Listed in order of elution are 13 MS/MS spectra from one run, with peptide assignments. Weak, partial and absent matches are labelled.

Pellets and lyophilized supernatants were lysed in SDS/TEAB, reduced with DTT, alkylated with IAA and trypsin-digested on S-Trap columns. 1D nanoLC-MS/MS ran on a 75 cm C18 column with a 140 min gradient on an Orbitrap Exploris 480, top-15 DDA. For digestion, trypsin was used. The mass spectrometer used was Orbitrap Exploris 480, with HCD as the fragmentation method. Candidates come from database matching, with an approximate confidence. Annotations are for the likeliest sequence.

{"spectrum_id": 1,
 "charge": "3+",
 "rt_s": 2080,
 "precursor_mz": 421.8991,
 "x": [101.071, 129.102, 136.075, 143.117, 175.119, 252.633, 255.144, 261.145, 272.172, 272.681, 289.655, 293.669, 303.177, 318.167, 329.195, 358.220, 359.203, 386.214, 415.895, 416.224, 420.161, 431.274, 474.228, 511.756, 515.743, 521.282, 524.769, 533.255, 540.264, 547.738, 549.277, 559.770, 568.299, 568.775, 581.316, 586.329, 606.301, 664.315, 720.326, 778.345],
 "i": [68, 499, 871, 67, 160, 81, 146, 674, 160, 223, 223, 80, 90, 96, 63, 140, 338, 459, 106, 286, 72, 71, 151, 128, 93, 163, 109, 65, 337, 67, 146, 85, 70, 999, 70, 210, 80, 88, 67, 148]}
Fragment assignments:
- 175.119: y1+
- 303.177: y2+
- 431.274: y3+
- 272.681: y4++
- 568.299: y9++
- 720.326: b6+
- 559.770: y9-NH3++
- 415.895: precursor-H2O+++
- 416.224: precursor-NH3+++
- 101.071: immonium Q
Matches:
  KM(diox)LAEDLKQR [35%]
  something unlisted [65%]

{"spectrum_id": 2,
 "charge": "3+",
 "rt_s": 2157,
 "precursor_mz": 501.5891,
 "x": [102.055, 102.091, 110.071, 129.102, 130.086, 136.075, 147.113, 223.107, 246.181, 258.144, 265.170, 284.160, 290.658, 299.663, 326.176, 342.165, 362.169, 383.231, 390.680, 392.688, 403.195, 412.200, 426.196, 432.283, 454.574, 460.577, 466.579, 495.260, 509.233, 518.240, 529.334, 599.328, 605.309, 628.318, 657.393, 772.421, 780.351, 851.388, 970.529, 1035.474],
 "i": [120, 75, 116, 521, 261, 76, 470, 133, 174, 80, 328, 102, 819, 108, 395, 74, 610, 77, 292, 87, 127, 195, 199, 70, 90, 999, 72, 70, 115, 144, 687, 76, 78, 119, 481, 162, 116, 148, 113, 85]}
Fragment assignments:
- 147.113: y1+
- 605.309: y5+
- 342.165: b6++
- 392.688: b7++
- 129.102: y1-H2O+
- 130.086: y1-NH3+
- 258.144: y2-H2O+
- 495.260: precursor-H2O+++
- 102.055: immonium E
- 110.071: immonium H
Matches:
  RTSSHNTLTLDEK via the M+1 peak [75%]
  something unlisted [25%]

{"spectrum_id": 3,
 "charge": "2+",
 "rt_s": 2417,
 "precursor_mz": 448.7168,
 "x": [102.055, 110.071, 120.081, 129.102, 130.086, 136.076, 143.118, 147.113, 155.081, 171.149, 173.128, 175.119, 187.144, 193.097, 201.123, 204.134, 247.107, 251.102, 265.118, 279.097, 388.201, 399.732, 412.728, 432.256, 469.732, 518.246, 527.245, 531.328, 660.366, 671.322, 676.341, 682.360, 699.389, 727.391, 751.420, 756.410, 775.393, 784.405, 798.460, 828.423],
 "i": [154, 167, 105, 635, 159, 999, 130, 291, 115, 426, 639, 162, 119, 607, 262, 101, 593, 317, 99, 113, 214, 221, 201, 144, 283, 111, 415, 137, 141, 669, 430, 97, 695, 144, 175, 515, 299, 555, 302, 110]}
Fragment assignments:
- 147.113: y1+
- 676.341: y6+
- 129.102: y1-H2O+
- 130.086: y1-NH3+
- 193.097: a2+
- 110.071: immonium H
- 120.081: immonium F
- 136.076: immonium Y
Matches:
  GYGFSHTK [45%]
  something unlisted [55%]

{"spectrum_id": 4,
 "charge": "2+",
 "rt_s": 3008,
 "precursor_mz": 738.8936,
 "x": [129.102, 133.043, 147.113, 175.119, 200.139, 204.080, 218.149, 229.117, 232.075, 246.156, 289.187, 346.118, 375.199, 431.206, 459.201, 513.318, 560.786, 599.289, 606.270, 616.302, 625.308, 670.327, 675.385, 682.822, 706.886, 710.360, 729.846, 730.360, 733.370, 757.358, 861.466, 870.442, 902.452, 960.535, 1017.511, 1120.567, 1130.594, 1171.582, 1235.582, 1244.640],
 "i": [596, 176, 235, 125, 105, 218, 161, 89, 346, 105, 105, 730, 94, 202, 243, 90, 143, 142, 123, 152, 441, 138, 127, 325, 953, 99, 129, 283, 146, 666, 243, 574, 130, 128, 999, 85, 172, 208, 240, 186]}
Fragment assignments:
- 175.119: y1+
- 513.318: y4+
- 902.452: y8+
- 1235.582: y11+
- 1171.582: y11-CH4SO+
- 706.886: precursor-CH4SO++
- 730.360: precursor-NH3++
Matches:
  KIGFEGGQM(ox)PLQR [50%]
  KIGFEGGQM(ox)PIQR [20%]
  something unlisted [30%]

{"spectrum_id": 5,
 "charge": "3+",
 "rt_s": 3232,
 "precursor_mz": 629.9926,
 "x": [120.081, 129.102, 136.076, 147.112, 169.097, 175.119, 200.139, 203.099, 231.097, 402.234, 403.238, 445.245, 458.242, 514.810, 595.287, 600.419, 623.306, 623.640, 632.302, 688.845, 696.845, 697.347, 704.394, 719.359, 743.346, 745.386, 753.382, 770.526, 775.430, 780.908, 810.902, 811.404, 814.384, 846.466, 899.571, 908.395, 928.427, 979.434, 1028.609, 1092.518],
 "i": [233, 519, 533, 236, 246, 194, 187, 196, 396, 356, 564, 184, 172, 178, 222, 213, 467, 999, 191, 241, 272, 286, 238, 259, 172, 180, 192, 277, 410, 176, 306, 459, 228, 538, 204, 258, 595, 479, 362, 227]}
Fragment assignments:
- 147.112: y1+
- 704.394: y7+
- 775.430: y8+
- 846.466: y9+
- 743.346: b8+
- 814.384: b9+
- 928.427: b10+
- 129.102: y1-H2O+
- 200.139: y2-H2O+
- 120.081: immonium F
Matches:
  TFHAGGTAANIAANASITAK via the M+1 peak [90%]
Formula: C81H131N25O27
Monoisotopic mass: 1885.9646 Da
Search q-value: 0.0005
Protein match: DNA-directed RNA polymerase subunit beta' (rpoC, A0A412Y7M5)
Taxon: Bacteroides intestinalis

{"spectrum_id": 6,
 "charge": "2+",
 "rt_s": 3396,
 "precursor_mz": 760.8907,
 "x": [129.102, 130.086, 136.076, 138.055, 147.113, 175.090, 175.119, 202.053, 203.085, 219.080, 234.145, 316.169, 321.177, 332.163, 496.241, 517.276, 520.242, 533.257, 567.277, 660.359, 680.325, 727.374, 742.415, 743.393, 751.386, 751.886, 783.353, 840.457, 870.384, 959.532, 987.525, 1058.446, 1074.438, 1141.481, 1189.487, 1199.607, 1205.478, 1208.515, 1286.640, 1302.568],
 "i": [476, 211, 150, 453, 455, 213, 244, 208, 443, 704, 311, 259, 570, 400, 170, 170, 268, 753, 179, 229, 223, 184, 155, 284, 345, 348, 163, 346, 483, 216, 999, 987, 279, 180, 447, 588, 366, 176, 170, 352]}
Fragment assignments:
- 147.113: y1+
- 234.145: y2+
- 321.177: y3+
- 533.257: y5+
- 680.325: y6+
- 727.374: b7+
- 840.457: b8+
- 987.525: b9+
- 1199.607: b11+
- 1286.640: b12+
- 129.102: y1-H2O+
- 130.086: y1-NH3+
- 959.532: a9+
- 751.386: precursor-H2O++
- 751.886: precursor-H2O++ M+1
Matches:
  AEGIRAEIFPDSSK via the M+1 peak [99%]
Formula: C66H106N18O23
Monoisotopic mass: 1518.7678 Da
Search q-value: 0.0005
Protein match: Histidine--tRNA ligase (hisS, A0A6N2VE59)
Taxon: Bacteroides intestinalis

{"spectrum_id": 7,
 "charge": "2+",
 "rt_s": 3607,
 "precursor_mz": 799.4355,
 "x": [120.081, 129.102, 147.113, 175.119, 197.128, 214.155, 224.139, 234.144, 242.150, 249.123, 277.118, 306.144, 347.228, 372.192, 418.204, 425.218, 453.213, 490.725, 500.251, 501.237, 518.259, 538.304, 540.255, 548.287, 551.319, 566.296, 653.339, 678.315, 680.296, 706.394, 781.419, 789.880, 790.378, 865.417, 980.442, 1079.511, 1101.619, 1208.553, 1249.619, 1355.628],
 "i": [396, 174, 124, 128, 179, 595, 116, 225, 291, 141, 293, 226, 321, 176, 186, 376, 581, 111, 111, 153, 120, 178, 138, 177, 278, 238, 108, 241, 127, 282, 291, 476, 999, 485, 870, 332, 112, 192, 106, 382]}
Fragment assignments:
- 147.113: y1+
- 1101.619: y9+
- 551.319: y9++
- 706.394: y12++
- 129.102: y1-H2O+
Matches:
  ANPNVLEEVVKQEK via the M+1 peak [35%]
  something unlisted [65%]

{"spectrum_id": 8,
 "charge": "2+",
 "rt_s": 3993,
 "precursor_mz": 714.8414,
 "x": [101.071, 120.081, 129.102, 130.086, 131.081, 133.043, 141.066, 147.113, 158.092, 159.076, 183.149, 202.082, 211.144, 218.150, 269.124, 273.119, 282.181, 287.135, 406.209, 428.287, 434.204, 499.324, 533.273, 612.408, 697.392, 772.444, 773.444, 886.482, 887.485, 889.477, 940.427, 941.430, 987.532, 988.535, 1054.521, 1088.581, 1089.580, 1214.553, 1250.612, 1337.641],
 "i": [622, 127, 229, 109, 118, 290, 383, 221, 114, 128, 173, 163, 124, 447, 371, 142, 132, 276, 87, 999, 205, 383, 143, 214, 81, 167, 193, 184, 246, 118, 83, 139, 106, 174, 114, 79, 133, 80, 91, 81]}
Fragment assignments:
- 147.113: y1+
- 218.150: y2+
- 940.427: y8+
- 129.102: y1-H2O+
- 130.086: y1-NH3+
- 133.043: immonium C(cam)
- 941.430: y8+ M+1
Matches:
  ITC(cam)LSLDDYEAK via the M+1 peak [70%]
  something unlisted [30%]

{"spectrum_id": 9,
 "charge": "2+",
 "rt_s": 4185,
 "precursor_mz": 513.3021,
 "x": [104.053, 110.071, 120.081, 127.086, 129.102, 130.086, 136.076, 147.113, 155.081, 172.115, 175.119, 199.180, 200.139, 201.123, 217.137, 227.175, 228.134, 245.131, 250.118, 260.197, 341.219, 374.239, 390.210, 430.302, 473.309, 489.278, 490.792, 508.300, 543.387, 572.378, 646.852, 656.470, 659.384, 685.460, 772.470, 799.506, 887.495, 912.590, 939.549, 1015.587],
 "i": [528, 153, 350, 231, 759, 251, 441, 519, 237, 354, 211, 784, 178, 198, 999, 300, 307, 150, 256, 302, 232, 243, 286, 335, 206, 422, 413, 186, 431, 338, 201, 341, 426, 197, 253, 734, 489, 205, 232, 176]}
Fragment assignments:
- 147.113: y1+
- 260.197: y2+
- 430.302: y4+
- 543.387: y5+
- 656.470: y6+
- 129.102: y1-H2O+
- 130.086: y1-NH3+
Matches:
  NSGE(-h2o)ILGIIK [50%]
  NS(-h2o)GEILGIIK [40%]

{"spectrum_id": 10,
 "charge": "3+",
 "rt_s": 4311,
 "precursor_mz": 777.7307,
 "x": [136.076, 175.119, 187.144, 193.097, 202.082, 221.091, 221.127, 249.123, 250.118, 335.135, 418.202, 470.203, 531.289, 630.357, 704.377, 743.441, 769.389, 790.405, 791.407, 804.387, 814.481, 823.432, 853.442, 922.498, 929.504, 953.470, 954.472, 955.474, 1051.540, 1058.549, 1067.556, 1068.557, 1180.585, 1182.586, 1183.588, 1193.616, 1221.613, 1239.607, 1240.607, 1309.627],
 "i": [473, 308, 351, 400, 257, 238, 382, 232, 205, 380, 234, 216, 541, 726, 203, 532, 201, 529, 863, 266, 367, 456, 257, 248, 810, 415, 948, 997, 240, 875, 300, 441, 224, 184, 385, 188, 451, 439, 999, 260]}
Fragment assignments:
- 175.119: y1+
- 804.387: y7+
- 1309.627: b13-NH3+
- 187.144: a2+
Matches:
  TLDEVKALPMGNGTVQDAVTDR via the M+1 peak [40%]
  something unlisted [60%]

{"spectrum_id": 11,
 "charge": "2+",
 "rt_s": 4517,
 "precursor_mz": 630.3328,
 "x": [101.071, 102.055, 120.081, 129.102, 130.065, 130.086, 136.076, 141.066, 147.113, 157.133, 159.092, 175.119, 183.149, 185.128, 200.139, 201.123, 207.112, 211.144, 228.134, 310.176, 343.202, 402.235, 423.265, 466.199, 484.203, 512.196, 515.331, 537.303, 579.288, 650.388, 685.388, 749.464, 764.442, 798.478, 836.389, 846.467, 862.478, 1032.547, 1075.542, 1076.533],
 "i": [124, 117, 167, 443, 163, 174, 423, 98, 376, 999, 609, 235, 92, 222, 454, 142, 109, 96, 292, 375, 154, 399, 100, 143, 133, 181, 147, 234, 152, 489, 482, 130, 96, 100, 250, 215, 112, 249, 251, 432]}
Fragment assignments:
- 147.113: y1+
- 310.176: y2+
- 423.265: y3+
- 537.303: y4+
- 650.388: y5+
- 1075.542: y9+
- 185.128: b2+
- 129.102: y1-H2O+
- 130.086: y1-NH3+
- 846.467: y7-NH3+
- 157.133: a2+
- 136.076: immonium Y
Matches:
  AIDD(-h2o)NVLNIYK [45%]
  AID(-h2o)DNVLNIYK [45%]

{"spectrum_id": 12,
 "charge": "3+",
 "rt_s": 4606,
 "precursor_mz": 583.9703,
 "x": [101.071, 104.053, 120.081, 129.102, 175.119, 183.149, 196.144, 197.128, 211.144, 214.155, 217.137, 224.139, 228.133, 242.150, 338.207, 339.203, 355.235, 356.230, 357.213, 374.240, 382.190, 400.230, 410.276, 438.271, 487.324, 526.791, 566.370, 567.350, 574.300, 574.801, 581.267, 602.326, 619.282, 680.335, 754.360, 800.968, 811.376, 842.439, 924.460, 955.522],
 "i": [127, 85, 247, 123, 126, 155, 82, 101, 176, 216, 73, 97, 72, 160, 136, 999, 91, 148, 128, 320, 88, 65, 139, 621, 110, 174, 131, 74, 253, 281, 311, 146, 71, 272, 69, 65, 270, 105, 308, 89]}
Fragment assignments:
- 175.119: y1+
- 400.230: y3+
- 602.326: y5+
- 382.190: b3+
- 101.071: immonium Q
- 104.053: immonium M
Matches:
  MHIPIIGN(deam)GDVTTPQR [50%]
  something unlisted [50%]

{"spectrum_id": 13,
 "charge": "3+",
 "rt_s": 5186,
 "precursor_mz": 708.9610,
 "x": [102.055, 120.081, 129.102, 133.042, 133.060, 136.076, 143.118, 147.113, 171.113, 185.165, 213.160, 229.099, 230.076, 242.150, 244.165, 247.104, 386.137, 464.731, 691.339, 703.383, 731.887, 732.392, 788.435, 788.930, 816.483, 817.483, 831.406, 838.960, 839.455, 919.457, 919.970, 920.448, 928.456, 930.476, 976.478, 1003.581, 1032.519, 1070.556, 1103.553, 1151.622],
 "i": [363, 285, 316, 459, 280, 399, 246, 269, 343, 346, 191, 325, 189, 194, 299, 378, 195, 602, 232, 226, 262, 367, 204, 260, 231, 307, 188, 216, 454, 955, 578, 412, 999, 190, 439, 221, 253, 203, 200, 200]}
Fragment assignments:
- 147.113: y1+
- 244.165: y2+
- 831.406: y7+
- 928.456: y8+
- 464.731: y8++
- 386.137: b3+
- 129.102: y1-H2O+
- 229.099: a2+
- 102.055: immonium E
- 133.042: immonium C(cam)
- 136.076: immonium Y
Matches:
  C(pyrocam)LEC(cam)GYENSTPNLEAC(cam)PK [40%]
  something unlisted [60%]